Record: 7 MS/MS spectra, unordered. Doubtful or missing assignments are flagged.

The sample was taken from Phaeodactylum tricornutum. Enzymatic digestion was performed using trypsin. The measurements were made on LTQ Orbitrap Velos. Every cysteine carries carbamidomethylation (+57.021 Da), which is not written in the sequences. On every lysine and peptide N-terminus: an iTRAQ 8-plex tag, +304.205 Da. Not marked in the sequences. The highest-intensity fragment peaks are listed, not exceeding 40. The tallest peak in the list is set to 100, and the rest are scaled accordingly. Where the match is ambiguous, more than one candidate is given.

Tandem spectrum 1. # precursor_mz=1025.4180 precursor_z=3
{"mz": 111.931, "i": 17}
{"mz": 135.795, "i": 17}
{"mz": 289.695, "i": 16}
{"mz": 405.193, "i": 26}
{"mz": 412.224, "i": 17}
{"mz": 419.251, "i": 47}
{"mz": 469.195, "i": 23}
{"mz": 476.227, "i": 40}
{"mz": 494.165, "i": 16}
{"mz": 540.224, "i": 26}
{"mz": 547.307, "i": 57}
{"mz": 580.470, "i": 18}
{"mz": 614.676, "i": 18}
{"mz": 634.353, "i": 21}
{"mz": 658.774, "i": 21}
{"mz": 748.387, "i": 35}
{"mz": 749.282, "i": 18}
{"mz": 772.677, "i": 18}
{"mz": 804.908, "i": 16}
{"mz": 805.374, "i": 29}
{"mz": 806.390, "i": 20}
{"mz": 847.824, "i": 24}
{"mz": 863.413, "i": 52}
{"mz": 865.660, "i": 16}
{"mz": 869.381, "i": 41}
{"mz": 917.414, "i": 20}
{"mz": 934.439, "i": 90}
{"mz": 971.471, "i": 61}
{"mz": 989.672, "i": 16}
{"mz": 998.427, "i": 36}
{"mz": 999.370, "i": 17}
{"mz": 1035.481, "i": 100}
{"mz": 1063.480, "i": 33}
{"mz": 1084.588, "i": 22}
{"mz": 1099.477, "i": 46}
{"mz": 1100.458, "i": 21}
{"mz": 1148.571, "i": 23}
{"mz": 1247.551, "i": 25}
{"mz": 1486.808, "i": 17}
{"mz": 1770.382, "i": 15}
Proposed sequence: NQSNDAES(+79.97)DSEDDALTESELAM(+15.99)M(+15.99)R
Match probability: 0.75
Close rivals: NQSNDAESDS(+79.97)EDDALTESELAM(+15.99)M(+15.99)R, 0.20
The doubt is over which residue is modified.
Taxon: Phaeodactylum tricornutum; Observed mass: 3073.232 Da
Fragment annotation under the best match: 405.193 -> y3-CH4SO; 419.251 -> b1; 469.195 -> y3; 476.227 -> y4-CH4SO; 540.224 -> y4; 547.307 -> b2; 634.353 -> b3; 748.387 -> b4; 863.413 -> b5; 869.381 -> y7; 917.414 -> b6-NH3; 934.439 -> b6; 998.427 -> y8; 1063.480 -> b7; 1099.477 -> y9; 1247.551 -> b9-H3PO4

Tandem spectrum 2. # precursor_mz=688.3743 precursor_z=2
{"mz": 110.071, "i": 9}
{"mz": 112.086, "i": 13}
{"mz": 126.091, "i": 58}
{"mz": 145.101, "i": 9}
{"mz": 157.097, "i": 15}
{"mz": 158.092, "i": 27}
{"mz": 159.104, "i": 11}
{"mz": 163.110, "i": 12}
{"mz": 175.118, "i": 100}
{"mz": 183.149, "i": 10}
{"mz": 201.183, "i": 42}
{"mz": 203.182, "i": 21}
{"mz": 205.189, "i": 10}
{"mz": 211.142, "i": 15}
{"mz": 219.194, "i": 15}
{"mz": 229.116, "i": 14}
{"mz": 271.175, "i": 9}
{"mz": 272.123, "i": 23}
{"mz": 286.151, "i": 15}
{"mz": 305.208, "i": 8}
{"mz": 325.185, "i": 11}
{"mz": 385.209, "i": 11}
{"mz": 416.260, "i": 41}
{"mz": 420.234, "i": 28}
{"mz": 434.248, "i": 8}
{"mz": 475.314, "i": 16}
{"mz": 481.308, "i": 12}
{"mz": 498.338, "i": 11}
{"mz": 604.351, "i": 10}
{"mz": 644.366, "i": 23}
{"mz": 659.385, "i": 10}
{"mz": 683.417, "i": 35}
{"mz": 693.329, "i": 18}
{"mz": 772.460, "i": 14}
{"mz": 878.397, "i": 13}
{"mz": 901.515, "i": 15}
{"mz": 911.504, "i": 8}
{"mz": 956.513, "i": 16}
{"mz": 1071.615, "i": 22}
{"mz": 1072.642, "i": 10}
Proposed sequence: DASDANPLIR
Match probability: 0.90
PTMs: only the fixed ones; Chemical formula: C51[13C]7H98N17[15N]O20; Theoretical neutral mass: 1374.7410 Da; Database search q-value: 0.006; Taxon: Phaeodactylum tricornutum; Observed mass: 1374.734 Da
Fragment annotation: 112.086 -> R-NH3 immonium; 158.092 -> y1-NH3; 175.118 -> y1; 271.175 -> y2-NH3; 325.185 -> NPL internal; 420.234 -> b1; 481.308 -> y4-NH3; 498.338 -> y4; 683.417 -> y6; 693.329 -> b4; 956.513 -> y9

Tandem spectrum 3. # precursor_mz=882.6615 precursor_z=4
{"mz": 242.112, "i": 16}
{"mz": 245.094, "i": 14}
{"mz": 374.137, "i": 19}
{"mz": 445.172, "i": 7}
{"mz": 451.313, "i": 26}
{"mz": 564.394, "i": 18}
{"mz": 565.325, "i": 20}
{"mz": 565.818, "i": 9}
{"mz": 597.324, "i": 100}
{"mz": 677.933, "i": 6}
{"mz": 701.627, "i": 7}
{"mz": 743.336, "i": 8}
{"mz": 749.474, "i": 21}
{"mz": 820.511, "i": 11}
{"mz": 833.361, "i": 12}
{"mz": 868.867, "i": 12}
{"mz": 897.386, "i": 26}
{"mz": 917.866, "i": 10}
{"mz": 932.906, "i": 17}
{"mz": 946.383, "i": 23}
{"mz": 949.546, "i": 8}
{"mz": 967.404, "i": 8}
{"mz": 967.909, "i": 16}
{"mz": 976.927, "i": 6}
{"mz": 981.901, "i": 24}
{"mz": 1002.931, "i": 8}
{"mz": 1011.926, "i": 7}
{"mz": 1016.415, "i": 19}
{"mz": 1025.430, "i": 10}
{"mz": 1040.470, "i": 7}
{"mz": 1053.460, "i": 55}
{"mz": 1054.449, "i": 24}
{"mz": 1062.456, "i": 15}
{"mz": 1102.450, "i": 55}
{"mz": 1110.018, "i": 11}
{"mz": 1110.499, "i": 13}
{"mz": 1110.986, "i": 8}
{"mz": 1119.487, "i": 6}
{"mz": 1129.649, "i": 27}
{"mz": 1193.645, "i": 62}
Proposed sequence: SDS(+79.97)EDYHIESTDAGASATIPM(+15.99)EAGQIK
Match probability: 0.50
Close rivals: S(+79.97)DSEDYHIESTDAGASATIPM(+15.99)EAGQIK, 0.35; SDSEDYHIES(+79.97)TDAGASATIPM(+15.99)EAGQIK, 0.10
The doubt is over which residue is modified.
Taxon: Phaeodactylum tricornutum; Observed mass: 3526.617 Da
Fragment annotation under the best match: 245.094 -> PM(+15.99) internal; 374.137 -> PM(+15.99)E internal; 445.172 -> PM(+15.99)EA internal; 451.313 -> y1; 564.394 -> y2; 565.325 -> y8-CH4SO(2+); 597.324 -> y8(2+); 749.474 -> y4; 820.511 -> y5; 833.361 -> b12-H3PO4(2+); 868.867 -> b13-H3PO4(2+); 897.386 -> b14-H3PO4(2+); 917.866 -> b13(2+); 932.906 -> b15-H3PO4(2+); 946.383 -> b14(2+); 949.546 -> y6; 981.901 -> b15(2+); 1011.926 -> b17-H3PO4(2+); 1016.415 -> b16-H2O(2+); 1025.430 -> b16(2+); 1062.456 -> b18-H3PO4(2+); 1102.450 -> b18-H2O(2+); 1129.649 -> y8-CH4SO; 1193.645 -> y8

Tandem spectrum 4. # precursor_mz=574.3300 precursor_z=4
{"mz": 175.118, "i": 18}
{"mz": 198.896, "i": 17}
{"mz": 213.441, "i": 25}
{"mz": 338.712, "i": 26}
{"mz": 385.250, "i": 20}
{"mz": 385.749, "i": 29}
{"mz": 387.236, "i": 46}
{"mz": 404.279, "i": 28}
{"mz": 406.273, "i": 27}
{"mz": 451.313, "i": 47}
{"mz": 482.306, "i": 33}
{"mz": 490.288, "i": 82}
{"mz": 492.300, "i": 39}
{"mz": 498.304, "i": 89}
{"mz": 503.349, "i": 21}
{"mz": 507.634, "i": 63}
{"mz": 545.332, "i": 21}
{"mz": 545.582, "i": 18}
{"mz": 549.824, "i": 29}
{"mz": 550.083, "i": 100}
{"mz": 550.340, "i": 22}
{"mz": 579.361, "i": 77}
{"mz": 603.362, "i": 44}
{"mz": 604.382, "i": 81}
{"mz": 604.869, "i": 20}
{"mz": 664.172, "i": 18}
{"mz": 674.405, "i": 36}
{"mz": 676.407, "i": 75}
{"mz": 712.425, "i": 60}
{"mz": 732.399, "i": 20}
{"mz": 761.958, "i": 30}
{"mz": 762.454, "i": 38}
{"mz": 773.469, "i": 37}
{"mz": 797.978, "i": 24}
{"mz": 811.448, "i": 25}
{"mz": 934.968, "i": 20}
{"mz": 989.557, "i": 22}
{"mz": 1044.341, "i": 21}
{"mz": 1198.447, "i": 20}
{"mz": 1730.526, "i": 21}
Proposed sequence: ANLATKFS(+79.97)PPPPLPR
Match probability: 0.99
PTMs: phosphorylation on S8; Chemical formula: C89[13C]14H169N26[15N]2O28P; Theoretical neutral mass: 2293.2809 Da; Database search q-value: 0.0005; Taxon: Phaeodactylum tricornutum; Observed mass: 2293.291 Da
Fragment annotation: 175.118 -> y1; 338.712 -> y6(2+); 385.250 -> y3; 387.236 -> y7(2+); 482.306 -> y4; 490.288 -> b2; 549.824 -> p-H3PO4(4+); 579.361 -> y5; 603.362 -> b3; 604.382 -> b6(2+); 674.405 -> b4; 676.407 -> y6; 712.425 -> b8-H3PO4(2+); 761.958 -> y11-H3PO4(2+); 762.454 -> y11-H3PO4(2+)+i; 773.469 -> y7; 989.557 -> y9-H3PO4

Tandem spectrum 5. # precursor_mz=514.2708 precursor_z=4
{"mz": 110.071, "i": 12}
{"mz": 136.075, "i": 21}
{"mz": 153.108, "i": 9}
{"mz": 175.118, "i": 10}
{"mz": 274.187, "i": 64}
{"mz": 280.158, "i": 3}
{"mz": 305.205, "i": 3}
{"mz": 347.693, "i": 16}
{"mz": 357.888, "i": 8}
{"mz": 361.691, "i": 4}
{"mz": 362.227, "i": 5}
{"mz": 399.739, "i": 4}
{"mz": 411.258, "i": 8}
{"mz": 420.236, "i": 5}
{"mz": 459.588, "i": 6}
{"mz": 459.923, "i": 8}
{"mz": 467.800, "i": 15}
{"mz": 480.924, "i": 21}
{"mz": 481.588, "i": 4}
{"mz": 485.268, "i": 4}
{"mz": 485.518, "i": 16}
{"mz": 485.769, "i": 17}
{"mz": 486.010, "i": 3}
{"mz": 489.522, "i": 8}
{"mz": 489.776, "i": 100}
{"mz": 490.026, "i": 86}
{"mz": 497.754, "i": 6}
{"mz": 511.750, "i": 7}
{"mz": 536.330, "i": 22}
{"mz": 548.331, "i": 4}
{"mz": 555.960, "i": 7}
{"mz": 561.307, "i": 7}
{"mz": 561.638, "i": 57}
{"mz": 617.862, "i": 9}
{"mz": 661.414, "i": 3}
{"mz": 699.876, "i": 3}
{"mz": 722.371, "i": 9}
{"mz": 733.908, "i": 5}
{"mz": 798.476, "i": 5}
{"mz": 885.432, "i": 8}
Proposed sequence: GQS(+79.97)YYHIKDVR
Match probability: 0.99
PTMs: phosphorylation on S3; Chemical formula: C75[13C]14H141N24[15N]2O27P; Theoretical neutral mass: 2053.0607 Da; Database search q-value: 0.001; Taxon: Phaeodactylum tricornutum; Observed mass: 2053.054 Da
Fragment annotation: 110.071 -> H immonium; 136.075 -> Y immonium; 175.118 -> y1; 274.187 -> y2; 357.888 -> y6(3+); 362.227 -> b1; 411.258 -> y4(2+); 467.800 -> y5(2+); 489.776 -> p-H3PO4(4+); 490.026 -> p-H3PO4(4+)+i; 511.750 -> b6-H3PO4(2+); 536.330 -> y6(2+); 548.331 -> KD internal; 555.960 -> b8(3+); 617.862 -> y7(2+); 661.414 -> IKD internal; 722.371 -> b4-H3PO4; 733.908 -> y9-H3PO4(2+); 798.476 -> HIKD internal; 885.432 -> b5-H3PO4

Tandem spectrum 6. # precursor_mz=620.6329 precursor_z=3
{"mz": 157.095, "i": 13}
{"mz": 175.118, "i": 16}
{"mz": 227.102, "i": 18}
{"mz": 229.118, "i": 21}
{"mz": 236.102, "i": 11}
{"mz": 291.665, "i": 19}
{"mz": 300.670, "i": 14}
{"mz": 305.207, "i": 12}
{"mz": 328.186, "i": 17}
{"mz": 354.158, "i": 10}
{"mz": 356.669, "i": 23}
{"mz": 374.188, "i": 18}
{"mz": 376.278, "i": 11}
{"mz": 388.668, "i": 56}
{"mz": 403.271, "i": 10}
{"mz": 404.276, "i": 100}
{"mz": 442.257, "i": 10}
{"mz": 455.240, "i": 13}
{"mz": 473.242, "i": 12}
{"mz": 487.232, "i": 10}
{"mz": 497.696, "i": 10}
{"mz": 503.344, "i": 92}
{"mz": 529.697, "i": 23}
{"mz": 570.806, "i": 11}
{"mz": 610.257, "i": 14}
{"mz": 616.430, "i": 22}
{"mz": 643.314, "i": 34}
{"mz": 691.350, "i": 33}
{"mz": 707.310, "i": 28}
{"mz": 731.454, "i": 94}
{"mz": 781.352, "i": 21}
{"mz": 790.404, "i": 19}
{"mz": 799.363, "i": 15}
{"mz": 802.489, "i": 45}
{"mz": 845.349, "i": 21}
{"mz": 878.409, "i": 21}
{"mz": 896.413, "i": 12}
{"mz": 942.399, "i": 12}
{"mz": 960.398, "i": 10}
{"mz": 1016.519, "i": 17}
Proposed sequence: VVIDAPSS(+79.97)PSNSM(+15.99)R
Match probability: 0.90
Close rivals: VVIDAPS(+79.97)SPSNSM(+15.99)R, 0.10
The doubt is over which residue is modified.
PTMs: phosphorylation on S8 and oxidation on M13; Chemical formula: C67[13C]7H127N21[15N]O29PS; Theoretical neutral mass: 1858.8803 Da; Taxon: Phaeodactylum tricornutum; Observed mass: 1858.877 Da
Fragment annotation under the best match: 175.118 -> y1; 229.118 -> ID internal; 328.186 -> VID internal; 354.158 -> y6(2+); 376.278 -> a1; 388.668 -> y7-H3PO4(2+); 404.276 -> b1; 497.696 -> y9-CH4SO(2+); 503.344 -> b2; 529.697 -> y9(2+); 610.257 -> y5; 616.430 -> b3; 643.314 -> y6-CH4SO; 707.310 -> y6; 731.454 -> b4; 802.489 -> b5; 960.398 -> y9-H3PO4

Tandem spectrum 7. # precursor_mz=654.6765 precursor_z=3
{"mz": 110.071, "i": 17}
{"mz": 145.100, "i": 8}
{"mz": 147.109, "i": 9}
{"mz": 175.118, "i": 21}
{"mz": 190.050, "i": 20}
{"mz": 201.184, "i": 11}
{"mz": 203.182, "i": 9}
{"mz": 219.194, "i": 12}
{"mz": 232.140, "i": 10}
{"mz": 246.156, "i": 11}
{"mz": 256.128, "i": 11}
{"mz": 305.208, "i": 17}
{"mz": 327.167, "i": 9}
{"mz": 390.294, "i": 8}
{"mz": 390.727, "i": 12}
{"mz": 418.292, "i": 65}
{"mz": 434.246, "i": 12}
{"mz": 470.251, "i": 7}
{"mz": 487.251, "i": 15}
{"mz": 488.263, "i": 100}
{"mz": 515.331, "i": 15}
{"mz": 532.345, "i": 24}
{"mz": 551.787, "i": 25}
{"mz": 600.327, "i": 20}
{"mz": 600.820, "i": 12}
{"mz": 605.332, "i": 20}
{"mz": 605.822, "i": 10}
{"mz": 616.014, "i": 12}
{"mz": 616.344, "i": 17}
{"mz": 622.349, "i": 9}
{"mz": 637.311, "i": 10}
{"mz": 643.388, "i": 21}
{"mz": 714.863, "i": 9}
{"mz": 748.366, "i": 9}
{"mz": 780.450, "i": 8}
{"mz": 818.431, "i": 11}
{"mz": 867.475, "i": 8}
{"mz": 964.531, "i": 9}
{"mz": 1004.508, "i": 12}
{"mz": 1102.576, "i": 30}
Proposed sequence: LPSAASS(+79.97)PSHQAVIGR
Match probability: 0.45
Close rivals: LPS(+79.97)AASSPSHQAVIGR, 0.30; LPSAAS(+79.97)SPSHQAVIGR, 0.20
The doubt is over which residue is modified.
Taxon: Phaeodactylum tricornutum; Observed mass: 1961.008 Da
Fragment annotation under the best match: 110.071 -> H immonium; 175.118 -> y1; 232.140 -> y2; 256.128 -> PSA internal; 327.167 -> PSAA internal; 390.294 -> a1; 390.727 -> y7(2+); 418.292 -> b1; 434.246 -> y8(2+); 515.331 -> y5; 643.388 -> y6; 780.450 -> y7; 867.475 -> y8; 964.531 -> y9